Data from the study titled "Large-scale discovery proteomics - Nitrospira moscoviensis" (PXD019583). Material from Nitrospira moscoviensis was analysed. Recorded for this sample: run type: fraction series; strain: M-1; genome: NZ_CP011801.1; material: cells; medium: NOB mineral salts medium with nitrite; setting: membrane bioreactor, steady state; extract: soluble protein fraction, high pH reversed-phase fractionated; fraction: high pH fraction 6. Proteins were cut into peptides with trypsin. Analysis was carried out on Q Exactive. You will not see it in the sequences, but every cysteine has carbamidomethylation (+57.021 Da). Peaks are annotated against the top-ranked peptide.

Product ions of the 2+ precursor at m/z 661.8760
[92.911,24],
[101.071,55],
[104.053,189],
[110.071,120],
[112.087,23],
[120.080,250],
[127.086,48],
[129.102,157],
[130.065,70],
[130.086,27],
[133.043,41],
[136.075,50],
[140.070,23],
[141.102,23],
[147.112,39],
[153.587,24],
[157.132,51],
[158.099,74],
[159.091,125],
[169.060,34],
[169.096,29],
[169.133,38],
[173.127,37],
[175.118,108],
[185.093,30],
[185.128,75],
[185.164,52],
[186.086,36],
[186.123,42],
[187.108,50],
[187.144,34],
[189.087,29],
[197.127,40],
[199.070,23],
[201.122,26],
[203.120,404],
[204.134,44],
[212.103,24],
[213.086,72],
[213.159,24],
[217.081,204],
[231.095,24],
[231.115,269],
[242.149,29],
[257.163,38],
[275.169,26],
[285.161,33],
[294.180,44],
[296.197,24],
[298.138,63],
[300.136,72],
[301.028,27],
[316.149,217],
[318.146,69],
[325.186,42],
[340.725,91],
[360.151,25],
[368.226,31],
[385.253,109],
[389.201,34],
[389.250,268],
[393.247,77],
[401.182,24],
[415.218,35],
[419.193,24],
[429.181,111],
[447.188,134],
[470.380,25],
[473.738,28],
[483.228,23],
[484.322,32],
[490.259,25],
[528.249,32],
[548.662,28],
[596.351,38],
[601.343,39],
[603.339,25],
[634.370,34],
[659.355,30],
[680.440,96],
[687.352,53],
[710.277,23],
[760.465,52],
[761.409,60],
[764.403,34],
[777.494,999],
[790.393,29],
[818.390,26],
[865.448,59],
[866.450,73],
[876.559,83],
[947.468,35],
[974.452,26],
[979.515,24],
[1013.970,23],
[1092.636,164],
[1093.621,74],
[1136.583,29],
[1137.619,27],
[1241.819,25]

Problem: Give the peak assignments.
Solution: 175.118 is y1 | 385.253 is y3 | 484.322 is y4 | 680.440 is y6 | 340.725 is y6²⁺ | 777.494 is y7 | 389.250 is y7²⁺ | 876.559 is y8 | 1092.636 is y10 | 596.351 is y11²⁺ | 231.115 is b2 | 318.146 is b3 | 447.188 is b4 | 368.226 is y3-NH3 | 760.465 is y7-NH3 | 300.136 is b3-H2O | 429.181 is b4-H2O | 528.249 is b5-H2O | 203.120 is a2 | 419.193 is a4 | 169.096 is VS-H2O internal | 169.133 is VP-CO internal | 187.108 is VS internal | 189.087 is SE-CO internal | 197.127 is VP internal | 199.070 is SE-H2O internal | 217.081 is SE internal | 294.180 is VPP internal | 296.197 is PVV internal | 298.138 is VSE-H2O internal | 316.149 is VSE internal | 393.247 is VPPV internal | 415.218 is VSEV internal | 104.053 is imm M | 112.087 is imm R-NH3

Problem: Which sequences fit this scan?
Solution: {"MVSEVPPVVPLR": "99%"}

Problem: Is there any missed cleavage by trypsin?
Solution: No missed cleavages.

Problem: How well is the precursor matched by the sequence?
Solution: Calculation gives m/z 661.8787, hence an error of -4.0 ppm.

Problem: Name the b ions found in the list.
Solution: b2, b3 and b4.